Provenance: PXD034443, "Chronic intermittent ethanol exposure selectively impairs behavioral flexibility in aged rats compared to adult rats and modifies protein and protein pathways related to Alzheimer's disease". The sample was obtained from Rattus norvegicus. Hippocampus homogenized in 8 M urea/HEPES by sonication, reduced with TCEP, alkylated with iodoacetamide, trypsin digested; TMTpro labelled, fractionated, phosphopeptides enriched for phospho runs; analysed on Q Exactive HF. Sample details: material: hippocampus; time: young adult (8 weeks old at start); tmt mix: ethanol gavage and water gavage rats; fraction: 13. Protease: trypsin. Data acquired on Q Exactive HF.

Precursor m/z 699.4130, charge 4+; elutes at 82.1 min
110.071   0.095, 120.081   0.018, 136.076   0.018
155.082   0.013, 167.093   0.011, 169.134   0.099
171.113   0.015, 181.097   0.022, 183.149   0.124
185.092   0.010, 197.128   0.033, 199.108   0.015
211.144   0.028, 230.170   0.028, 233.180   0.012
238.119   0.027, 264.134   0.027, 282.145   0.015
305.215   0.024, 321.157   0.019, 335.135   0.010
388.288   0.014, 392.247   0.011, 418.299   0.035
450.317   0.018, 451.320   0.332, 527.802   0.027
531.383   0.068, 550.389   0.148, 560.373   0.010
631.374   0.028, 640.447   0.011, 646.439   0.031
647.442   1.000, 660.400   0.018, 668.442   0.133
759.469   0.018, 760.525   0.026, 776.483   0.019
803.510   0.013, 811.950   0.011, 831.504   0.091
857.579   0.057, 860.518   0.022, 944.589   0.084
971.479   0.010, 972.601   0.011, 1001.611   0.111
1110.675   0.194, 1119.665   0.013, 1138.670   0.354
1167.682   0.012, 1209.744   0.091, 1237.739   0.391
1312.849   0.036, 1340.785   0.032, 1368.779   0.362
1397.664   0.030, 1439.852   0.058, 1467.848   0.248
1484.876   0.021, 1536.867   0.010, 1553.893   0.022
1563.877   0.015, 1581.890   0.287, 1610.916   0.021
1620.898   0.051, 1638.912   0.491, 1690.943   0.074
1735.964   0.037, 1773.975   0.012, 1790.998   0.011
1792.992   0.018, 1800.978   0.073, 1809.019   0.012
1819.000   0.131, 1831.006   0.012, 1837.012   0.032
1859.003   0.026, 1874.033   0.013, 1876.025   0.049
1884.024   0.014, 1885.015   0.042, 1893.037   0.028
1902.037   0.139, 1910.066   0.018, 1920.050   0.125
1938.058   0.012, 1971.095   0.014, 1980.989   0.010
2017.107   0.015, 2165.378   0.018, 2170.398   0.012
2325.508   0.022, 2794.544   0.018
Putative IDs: {"(+304.21)-LLHYLGHVMVNGPTTPIPVK(+304.21)": "firm, 99%"}
Modifications: a TMTpro tag on the N-terminus and a TMTpro tag on K20; Mass error: +0.2 ppm; Matched intensity: 83%; From protein: Pyruvate carboxylase, mitochondrial (Pc, P52873); Species: Rattus norvegicus; Observed mass: 2793.623 Da; Order not shown by the fragments: none
Peak annotations:
110.071 immonium H
136.076 immonium Y
155.082 internal GP
169.134 internal PV-CO
171.113 internal LG
181.097 internal PT-H2O
183.149 internal PI-CO
197.128 internal PV
199.108 internal PT
211.144 internal PI
305.215 intact tag
418.299 b(1)
451.320 y(1)
531.383 b(2)
550.389 y(2)
640.447 a(3)
647.442 y(3)
668.442 b(3)
760.525 y(4)
803.510 a(4)
831.504 b(4)
857.579 y(5)
944.589 b(5)
1001.611 b(6)
1110.675 a(7)
1138.670 b(7)
1209.744 a(8)
1237.739 b(8)
1340.785 a(9)
1368.779 b(9)
1439.852 a(10)
1467.848 b(10)
1553.893 a(11)
1563.877 b(11)-H2O
1581.890 b(11)
1610.916 a(12)
1620.898 b(12)-H2O
1638.912 b(12)
1735.964 b(13)
1809.019 a(14)
1819.000 b(14)-H2O
1837.012 b(14)
1910.066 a(15)
1920.050 b(15)-H2O
1938.058 b(15)
2017.107 b(16)-H2O